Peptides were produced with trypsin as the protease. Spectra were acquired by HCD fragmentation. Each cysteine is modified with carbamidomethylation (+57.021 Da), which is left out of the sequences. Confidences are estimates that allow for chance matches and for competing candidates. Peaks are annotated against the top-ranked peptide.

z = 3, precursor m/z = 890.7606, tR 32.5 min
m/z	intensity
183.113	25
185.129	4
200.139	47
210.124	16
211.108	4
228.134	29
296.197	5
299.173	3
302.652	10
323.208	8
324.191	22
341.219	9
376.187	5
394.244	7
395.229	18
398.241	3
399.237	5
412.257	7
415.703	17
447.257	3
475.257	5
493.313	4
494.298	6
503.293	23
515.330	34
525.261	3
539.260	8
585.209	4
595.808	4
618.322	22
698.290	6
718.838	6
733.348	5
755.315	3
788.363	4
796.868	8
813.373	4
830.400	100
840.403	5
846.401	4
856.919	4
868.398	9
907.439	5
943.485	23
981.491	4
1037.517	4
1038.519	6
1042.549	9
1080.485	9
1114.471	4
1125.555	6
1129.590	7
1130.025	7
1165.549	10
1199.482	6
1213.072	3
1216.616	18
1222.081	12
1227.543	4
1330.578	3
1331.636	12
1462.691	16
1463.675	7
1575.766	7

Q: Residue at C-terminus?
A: Arginine (R).

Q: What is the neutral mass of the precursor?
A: 2669.260 Da, which is the difference m/z − 1.00728 multiplied by 3.

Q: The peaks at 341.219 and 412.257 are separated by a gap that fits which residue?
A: They sit 71.038 apart, and that matches alanine (A) (residue mass 71.037).

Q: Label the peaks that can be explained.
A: {"503.293": "y4", "618.322": "y5 +D", "733.348": "y6 +D", "830.400": "y7 +P", "415.703": "y7(2+)", "943.485": "y8 +I", "1042.549": "y9 +V", "1129.590": "y10 +S", "1216.616": "y11 +S", "1331.636": "y12 +D", "1462.691": "y13 +M", "1575.766": "y14 +L", "856.919": "y15(2+) +H", "907.439": "y16(2+) +T", "1080.485": "y19(2+) +ACD", "1130.025": "y20(2+) +V", "1165.549": "y21(2+) +A", "1222.081": "y22(2+) +I", "228.134": "b2 +QV", "341.219": "b3 +I", "412.257": "b4 +A", "813.373": "y7-17", "1213.072": "y22-18(2+)", "210.124": "b2-18", "211.108": "b2-17", "323.208": "b3-18", "324.191": "b3-17", "394.244": "b4-18", "395.229": "b4-17", "493.313": "b5-18", "494.298": "b5-17", "840.403": "b8-17", "539.260": "b10-18(2+)", "595.808": "b11-18(2+)", "718.838": "b13-18(2+)", "200.139": "a2", "185.129": "internal IA"}

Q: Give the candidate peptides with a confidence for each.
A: QVIAVACDTHLMDSSVIPDDAKER
Chance of being right: 90%
Other possibilities: none in contention